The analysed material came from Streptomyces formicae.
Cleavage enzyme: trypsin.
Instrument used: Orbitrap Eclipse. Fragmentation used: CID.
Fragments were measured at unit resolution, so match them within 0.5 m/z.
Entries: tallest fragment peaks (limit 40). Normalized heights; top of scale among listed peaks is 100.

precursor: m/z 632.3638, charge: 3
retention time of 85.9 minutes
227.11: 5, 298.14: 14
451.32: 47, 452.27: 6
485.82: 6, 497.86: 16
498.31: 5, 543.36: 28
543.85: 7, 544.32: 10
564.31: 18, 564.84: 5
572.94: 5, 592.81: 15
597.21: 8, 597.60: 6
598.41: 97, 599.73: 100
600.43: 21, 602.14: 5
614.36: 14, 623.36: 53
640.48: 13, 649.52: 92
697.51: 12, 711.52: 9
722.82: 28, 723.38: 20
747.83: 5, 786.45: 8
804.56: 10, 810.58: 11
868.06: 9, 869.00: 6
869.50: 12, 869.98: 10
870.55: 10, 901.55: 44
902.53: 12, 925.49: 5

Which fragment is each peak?
b9(2+) = 599.73, y2 = 598.41, b10(2+) = 649.52, y1 = 451.32, b6 = 901.55, b11(2+) = 722.82, b8(2+) = 564.31, y6(2+) = 497.86, b10-H2O(2+) = 640.48, y3 = 697.51, b6+i = 902.53, b5 = 786.45, y1+i = 452.27, y11(2+) = 747.83

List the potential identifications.
[+304.2071]-PAELADPEAVFK[+304.2071]
Certainty: 99%

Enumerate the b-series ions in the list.
b5, b6, b8, b9, b10 and b11.

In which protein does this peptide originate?
PKS ACP (KY5_6667c, A0A291QJR8), residues 26 to 37.

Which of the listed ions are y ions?
y1, y2, y3, y6 and y11.